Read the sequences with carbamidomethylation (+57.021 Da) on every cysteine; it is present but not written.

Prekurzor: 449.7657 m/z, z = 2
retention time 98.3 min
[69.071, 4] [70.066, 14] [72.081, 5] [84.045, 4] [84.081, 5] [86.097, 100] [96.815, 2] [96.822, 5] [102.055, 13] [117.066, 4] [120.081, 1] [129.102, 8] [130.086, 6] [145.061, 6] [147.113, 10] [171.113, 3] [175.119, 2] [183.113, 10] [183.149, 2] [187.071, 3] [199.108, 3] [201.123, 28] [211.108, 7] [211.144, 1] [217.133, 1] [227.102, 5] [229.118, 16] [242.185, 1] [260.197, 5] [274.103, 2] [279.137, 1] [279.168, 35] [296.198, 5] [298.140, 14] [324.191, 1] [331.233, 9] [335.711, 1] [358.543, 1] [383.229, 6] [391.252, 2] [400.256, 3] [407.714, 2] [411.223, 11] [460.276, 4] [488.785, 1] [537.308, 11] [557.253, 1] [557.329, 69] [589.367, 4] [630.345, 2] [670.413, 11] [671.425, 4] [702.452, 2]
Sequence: EVIPEALK
P(correct): 99%
Modifications: none
Formula: C41H71N9O13
Mass error: -0.3 ppm
Bond coverage: 6 of 7
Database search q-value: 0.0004
Order not shown by the fragments: E1-V2
Identified fragments: [(147.113, "y1+"), (260.197, "y2+"), (331.233, "y3+"), (460.276, "y4+"), (557.329, "y5+"), (279.168, "y5++"), (670.413, "y6+"), (335.711, "y6++"), (229.118, "b2+"), (129.102, "y1-H2O+"), (130.086, "y1-NH3+"), (242.185, "y2-H2O+"), (211.108, "b2-H2O+"), (324.191, "b3-H2O+"), (102.055, "a1+"), (201.123, "a2+"), (183.149, "IP-CO internal"), (199.108, "PE-CO internal"), (211.144, "IP internal"), (227.102, "PE internal"), (298.140, "PEA internal"), (411.223, "IPEA internal"), (70.066, "P immonium"), (72.081, "V immonium"), (84.045, "E-H2O immonium"), (84.081, "K-NH3 immonium"), (86.097, "L/I immonium")]

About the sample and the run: The sample: organism: Synechococcus; treatment: uninfected. Cleavage enzyme: trypsin. Fragmentation by HCD; spectra measured on Q Exactive.